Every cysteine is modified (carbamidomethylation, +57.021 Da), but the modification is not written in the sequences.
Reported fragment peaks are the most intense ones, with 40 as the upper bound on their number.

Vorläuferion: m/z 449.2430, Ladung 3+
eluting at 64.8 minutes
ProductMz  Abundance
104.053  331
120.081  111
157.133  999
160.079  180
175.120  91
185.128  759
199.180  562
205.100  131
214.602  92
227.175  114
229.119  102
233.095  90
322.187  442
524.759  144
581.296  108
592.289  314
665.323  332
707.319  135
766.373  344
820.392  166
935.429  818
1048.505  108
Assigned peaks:
157.13 a2
185.13 b2
199.18 int LI-CO
227.18 int LI
229.12 int ID
524.76 y8 2+
581.30 y9 2+
592.29 y4
707.32 y5
820.39 y6
935.43 y7
1048.51 y8
Proposed peptides:
1. LALIDLDCREK 99%
Theoretical neutral mass: 1344.7071 Da; Share of listed intensity explained: 67%; Bonds covered: 6 of 10; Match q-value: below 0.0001; Neutral mass: 1344.707 Da; Residues the ladder does not order: L1-A2, C8-K11

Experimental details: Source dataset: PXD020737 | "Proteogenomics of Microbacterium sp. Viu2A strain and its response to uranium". organism=Microbacterium sp. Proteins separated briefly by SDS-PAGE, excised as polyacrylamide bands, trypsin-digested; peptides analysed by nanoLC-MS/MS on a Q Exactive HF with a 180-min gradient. Recorded for this sample: strain: Viu2A. Digest: trypsin. The data come from Q Exactive HF.